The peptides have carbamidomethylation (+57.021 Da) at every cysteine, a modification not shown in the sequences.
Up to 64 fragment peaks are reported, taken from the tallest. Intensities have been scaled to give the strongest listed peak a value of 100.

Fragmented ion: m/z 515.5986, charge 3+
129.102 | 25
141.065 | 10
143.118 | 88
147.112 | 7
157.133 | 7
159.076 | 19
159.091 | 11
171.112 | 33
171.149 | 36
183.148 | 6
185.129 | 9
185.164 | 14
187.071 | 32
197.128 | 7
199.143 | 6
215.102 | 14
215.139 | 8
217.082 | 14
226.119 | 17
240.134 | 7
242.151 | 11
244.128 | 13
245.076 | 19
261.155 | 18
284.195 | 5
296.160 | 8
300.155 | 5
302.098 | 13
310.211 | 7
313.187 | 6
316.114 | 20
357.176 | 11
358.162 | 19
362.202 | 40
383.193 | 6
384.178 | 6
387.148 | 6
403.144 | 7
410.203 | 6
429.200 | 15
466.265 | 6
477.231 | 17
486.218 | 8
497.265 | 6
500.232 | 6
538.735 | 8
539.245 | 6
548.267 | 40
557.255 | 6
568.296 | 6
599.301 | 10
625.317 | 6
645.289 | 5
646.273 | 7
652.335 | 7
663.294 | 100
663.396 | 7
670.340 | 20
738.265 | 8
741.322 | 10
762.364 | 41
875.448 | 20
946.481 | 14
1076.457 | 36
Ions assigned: y1 +K = 147.112, y2 +N = 261.155, y3 +T = 362.202, y4 +D = 477.231, y5 +A = 548.267, y6 +D = 663.294, y7 +V = 762.364, y8 +L = 875.448, y9 +A = 946.481, b2 +GL = 171.112, b3 +A = 242.151, b4 +D = 357.176, b5 +E = 486.218, b6 +L = 599.301, b7 +A = 670.340, y1-H2O = 129.102, y2-NH3 = 244.128, y6-H2O = 645.289, y6-NH3 = 646.273, a2 = 143.118, internal-LA-CO = 157.133, internal-AD-CO = 159.076, internal-LA = 185.129, internal-AD = 187.071, internal-VD = 215.102, internal-DT = 217.082, internal-DE = 245.076, internal-ALV = 284.195, internal-LAD = 300.155, internal-DAD = 302.098, internal-ADE = 316.114, internal-DEL = 358.162, internal-DADT = 403.144, internal-LADE = 429.200
Ranked matches: {"GLADELALVDADTNK": "99%"}
PTMs: none | Elemental formula: C65H109N17O26 | Theoretical neutral mass: 1543.7730 Da | Mass error: +0.6 ppm | Matched intensity: 72% | Neutral mass: 1543.774 Da | Order not fixed by the main ion series: G1-L2

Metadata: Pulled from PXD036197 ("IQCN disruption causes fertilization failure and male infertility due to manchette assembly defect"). In terms of species, the sample is from Mus musculus. Sample conditions: strain: C57BL/6J; material: testis; time: 8 weeks of age; extract: calmodulin immunoprecipitation eluate. Enzyme: trypsin. Instrument used: Q Exactive HF. Fragment m/z values are singly charged equivalents where a charge could be assigned, and as recorded otherwise.